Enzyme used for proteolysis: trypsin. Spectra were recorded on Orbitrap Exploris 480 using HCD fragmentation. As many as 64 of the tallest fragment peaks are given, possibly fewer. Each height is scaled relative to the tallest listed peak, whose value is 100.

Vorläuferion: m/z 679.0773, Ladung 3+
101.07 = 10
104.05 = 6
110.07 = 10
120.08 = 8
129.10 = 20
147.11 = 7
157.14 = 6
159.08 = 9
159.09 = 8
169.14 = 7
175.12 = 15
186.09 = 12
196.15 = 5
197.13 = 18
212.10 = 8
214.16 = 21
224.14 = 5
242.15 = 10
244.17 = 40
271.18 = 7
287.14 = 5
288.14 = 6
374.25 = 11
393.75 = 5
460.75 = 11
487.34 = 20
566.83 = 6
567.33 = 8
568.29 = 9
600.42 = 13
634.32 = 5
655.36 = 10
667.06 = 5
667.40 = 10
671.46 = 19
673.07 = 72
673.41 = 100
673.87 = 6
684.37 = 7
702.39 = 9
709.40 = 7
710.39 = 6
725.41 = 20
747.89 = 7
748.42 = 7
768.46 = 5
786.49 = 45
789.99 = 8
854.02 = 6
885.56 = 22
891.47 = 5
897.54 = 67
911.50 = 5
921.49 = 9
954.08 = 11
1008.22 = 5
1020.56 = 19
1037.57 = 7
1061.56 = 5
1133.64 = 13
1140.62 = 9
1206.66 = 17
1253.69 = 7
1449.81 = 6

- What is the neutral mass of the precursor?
  Using (m/z − 1.00728) × 3, the mass is 2034.210 Da.

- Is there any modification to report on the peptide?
  None.

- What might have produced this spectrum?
  QLSQLRPDVLVDAILAKR
Probability: 99%

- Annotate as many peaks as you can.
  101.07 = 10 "a1"
104.05 = 6 "n/a"
110.07 = 10 "n/a"
120.08 = 8 "n/a"
129.10 = 20 "n/a"
147.11 = 7 "n/a"
157.14 = 6 "n/a"
159.08 = 9 "n/a"
159.09 = 8 "n/a"
169.14 = 7 "n/a"
175.12 = 15 "y1"
186.09 = 12 "n/a"
196.15 = 5 "n/a"
197.13 = 18 "n/a"
212.10 = 8 "n/a"
214.16 = 21 "a2"
224.14 = 5 "b2-H2O"
242.15 = 10 "b2"
244.17 = 40 "y4^2+"
271.18 = 7 "n/a"
287.14 = 5 "n/a"
288.14 = 6 "n/a"
374.25 = 11 "y3"
393.75 = 5 "y7^2+"
460.75 = 11 "b8-H2O^2+"
487.34 = 20 "y4"
566.83 = 6 "b10-H2O^2+"
567.33 = 8 "b10-NH3^2+"
568.29 = 9 "n/a"
600.42 = 13 "y5"
634.32 = 5 "n/a"
655.36 = 10 "n/a"
667.06 = 5 "n/a"
667.40 = 10 "n/a"
671.46 = 19 "y6"
673.07 = 72 "parent-H2O^3+"
673.41 = 100 "parent-NH3^3+"
673.87 = 6 "b12-H2O^2+"
684.37 = 7 "n/a"
702.39 = 9 "n/a"
709.40 = 7 "b6-NH3"
710.39 = 6 "n/a"
725.41 = 20 "n/a"
747.89 = 7 "n/a"
748.42 = 7 "n/a"
768.46 = 5 "y7-H2O"
786.49 = 45 "y7"
789.99 = 8 "y14^2+"
854.02 = 6 "y15^2+"
885.56 = 22 "y8"
891.47 = 5 "n/a"
897.54 = 67 "y16^2+"
911.50 = 5 "n/a"
921.49 = 9 "b8-NH3"
954.08 = 11 "y17^2+"
1008.22 = 5 "n/a"
1020.56 = 19 "b9-NH3"
1037.57 = 7 "b9"
1061.56 = 5 "n/a"
1133.64 = 13 "b10-NH3"
1140.62 = 9 "n/a"
1206.66 = 17 "n/a"
1253.69 = 7 "n/a"
1449.81 = 6 "n/a"

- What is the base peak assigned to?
  m/z 673.41 = parent-NH3^3+; the whole peptide after loss of ammonia.

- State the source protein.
  Selenium-dependent molybdenum hydroxylase system protein, YqeB (DEACI_0991, A0A8S0W765), residues 349 to 366.

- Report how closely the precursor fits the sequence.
  The calculated m/z is 679.0723, so the error is +7.4 ppm.